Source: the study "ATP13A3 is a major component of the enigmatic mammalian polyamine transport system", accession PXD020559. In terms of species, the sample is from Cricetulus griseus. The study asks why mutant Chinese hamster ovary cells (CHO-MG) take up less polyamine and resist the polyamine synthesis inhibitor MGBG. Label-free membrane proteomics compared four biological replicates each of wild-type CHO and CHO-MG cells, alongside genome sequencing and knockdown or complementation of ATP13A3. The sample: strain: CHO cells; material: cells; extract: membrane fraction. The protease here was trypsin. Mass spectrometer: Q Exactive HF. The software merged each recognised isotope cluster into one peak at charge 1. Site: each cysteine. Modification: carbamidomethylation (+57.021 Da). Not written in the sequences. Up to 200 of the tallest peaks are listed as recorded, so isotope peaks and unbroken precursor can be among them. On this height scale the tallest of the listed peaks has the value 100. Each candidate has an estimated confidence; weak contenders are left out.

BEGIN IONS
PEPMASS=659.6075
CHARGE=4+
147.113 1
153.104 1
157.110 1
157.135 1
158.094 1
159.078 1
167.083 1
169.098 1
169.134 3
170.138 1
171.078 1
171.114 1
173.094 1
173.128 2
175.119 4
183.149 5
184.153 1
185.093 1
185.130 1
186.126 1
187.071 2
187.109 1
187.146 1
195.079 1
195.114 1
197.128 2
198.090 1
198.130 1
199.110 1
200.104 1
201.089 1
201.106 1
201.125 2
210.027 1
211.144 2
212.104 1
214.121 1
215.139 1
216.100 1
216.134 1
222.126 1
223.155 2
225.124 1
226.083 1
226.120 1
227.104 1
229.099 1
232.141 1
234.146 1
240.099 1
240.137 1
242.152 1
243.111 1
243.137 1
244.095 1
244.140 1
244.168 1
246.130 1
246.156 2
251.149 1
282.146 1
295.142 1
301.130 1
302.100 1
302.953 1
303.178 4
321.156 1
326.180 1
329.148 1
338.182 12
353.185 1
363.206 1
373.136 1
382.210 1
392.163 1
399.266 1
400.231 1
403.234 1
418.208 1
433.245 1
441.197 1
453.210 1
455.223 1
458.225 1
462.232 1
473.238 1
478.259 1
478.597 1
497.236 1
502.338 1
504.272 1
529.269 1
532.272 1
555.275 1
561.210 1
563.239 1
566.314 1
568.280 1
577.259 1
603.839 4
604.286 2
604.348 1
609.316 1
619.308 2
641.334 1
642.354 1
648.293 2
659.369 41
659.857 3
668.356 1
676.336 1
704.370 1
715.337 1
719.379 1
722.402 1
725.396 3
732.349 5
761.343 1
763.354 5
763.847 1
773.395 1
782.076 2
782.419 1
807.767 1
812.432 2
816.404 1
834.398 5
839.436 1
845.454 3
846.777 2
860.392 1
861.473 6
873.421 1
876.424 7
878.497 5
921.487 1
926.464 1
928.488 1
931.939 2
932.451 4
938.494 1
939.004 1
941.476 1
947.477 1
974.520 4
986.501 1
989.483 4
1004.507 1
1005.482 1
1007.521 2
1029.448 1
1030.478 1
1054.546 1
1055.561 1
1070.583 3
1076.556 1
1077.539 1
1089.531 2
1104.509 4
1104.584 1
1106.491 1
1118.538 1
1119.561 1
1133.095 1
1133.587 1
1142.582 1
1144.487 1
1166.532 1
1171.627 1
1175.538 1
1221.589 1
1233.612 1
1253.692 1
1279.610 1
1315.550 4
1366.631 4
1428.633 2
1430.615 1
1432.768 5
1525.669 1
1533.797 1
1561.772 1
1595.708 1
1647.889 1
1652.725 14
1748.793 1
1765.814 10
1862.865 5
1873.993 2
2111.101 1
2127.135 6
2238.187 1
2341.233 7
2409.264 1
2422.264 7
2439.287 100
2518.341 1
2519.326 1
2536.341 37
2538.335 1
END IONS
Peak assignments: y1 = 175.12, y2 = 303.18, y3 = 400.23, y7 = 878.50, y10^2+ = 603.84, y11^2+ = 668.36, y12 = 1432.77, y12^3+ = 478.26, y14 = 1647.89, y16 = 1873.99, y18 = 2127.14, y20^2+ = 1171.63, y21 = 2439.29, y22 = 2536.34, b2 = 197.13, y1-H2O = 157.11, y1-NH3 = 158.09, y7-NH3 = 861.47, y16-H2O^2+ = 928.49, y18-NH3^2+ = 1055.56, y19-NH3 = 2238.19, y21-NH3 = 2422.26, y22-H2O = 2518.34, b4-H2O = 363.21, a2 = 169.13, int. PS-H2O = 167.08, int. IP-CO = 183.15, int. PS = 185.09, int. PP = 195.11, int. SQ-H2O = 198.09, int. PE-CO = 199.11, int. IP = 211.14, int. SQ = 216.10, int. SK = 216.13, int. QP = 226.12, int. PE = 227.10, int. QI = 242.15, int. PPS = 282.15, int. ESQI = 458.23, int. PESQI = 555.28, a2 iso1 = 170.14, int. IP-CO iso1 = 184.15, b2 iso1 = 198.13, y12^3+ iso1 = 478.60, y22-H2O iso1 = 2519.33
Top candidate: VPPSQPRPESKPESQIPPQRPQR
Est. probability: 0.90
PTMs: none
Formula: C114H187N37O35
Matched intensity: 46%
Cleavages seen: 13 of 22
Measured neutral mass: 2634.401 Da
Order taken from the database: S4-Q5, P6-R7, P8-E9, S10-K11, S14-I16, P17-R20